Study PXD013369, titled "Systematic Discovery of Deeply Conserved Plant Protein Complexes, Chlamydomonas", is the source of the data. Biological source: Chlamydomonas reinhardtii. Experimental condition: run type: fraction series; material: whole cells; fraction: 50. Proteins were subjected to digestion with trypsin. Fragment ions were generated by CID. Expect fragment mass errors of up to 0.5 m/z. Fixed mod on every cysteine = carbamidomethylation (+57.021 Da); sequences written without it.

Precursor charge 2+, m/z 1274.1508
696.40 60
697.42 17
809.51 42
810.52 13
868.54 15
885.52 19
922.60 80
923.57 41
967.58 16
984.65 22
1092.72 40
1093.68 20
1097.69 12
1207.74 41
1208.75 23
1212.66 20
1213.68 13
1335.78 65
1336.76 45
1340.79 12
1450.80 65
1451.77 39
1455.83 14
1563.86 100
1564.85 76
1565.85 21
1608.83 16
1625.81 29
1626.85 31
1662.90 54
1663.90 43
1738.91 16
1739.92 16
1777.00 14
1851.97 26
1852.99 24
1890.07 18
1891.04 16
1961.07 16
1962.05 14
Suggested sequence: AEATDVANLVLDGADGILLGSETFR
P(correct): 90%
Modifications: none | Calculated monoisotopic mass: 2546.2864 Da | Mass error: +0.2 ppm | Matched intensity: 96% | Backbone bonds with an ion: 11 of 24 | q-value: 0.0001 | Observed mass: 2546.287 Da | Residues whose order the peaks leave open: A1-V6, N8-L9, G13-A14, G16-I17, G20-R25
Ions assigned: 696.40 is y6; 809.51 is y7; 922.60 is y8; 1092.72 is y10; 1207.74 is y11; 1335.78 is y13; 1450.80 is y14; 1563.86 is y15; 1662.90 is y16; 1890.07 is y18; 1961.07 is y19; 885.52 is b9; 984.65 is b10; 1097.69 is b11; 1212.66 is b12; 1340.79 is b14; 1455.83 is b15; 1625.81 is b17; 1738.91 is b18; 1851.97 is b19; 868.54 is b9-NH3; 967.58 is b10-NH3; 1608.83 is b17-NH3; 697.42 is y6 M+1; 810.52 is y7 M+1; 923.57 is y8 M+1; 1093.68 is y10 M+1; 1208.75 is y11 M+1; 1213.68 is b12 M+1; 1336.76 is y13 M+1; 1451.77 is y14 M+1; 1564.85 is y15 M+1; 1626.85 is b17 M+1; 1663.90 is y16 M+1; 1739.92 is b18 M+1; 1852.99 is b19 M+1; 1962.05 is y19 M+1